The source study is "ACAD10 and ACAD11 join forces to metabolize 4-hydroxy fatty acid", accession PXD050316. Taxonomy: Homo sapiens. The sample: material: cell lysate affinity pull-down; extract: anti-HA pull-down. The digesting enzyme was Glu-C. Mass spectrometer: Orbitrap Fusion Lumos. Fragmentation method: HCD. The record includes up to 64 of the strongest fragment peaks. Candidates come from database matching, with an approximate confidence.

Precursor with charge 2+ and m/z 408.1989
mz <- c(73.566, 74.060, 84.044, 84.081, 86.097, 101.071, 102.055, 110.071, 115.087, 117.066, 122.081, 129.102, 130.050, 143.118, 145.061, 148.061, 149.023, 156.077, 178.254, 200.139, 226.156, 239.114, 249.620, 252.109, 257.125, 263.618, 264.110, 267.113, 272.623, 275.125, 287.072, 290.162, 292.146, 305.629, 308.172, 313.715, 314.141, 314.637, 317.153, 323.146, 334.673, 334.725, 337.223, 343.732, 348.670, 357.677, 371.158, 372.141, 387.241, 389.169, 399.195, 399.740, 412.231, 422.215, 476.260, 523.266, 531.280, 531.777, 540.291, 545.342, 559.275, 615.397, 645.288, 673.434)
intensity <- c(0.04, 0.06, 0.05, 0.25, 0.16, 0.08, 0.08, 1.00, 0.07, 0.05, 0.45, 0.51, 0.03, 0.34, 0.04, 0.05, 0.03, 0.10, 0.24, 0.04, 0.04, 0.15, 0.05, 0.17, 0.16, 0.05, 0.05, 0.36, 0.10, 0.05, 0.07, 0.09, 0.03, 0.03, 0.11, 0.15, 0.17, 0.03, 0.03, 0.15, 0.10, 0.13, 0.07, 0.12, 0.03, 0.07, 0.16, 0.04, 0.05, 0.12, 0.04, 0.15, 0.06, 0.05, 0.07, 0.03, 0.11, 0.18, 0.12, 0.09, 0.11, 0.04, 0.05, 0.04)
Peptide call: GLHNHHT
ID confidence: 0.95
Mods: none
Molecular formula: C34H50N14O10
Monoisotopic mass: 814.3834 Da
Intensity explained: 39%
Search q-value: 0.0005
Ion assignments: {"H immonium": 110.071, "a2": 143.118, "y5-18^2+": 314.141, "L/I immonium": 86.097, "y2": 257.125, "y5^2+": 323.146, "y2-18": 239.114, "HNH internal": 389.169, "b3": 308.172, "b5": 559.275, "a5": 531.280, "b3-18": 290.162, "y1-18": 102.055, "T immonium": 74.060, "b4": 422.215, "y5": 645.288, "parent-18^2+": 399.195, "b6^2+": 348.670, "y5-17^2+": 314.637}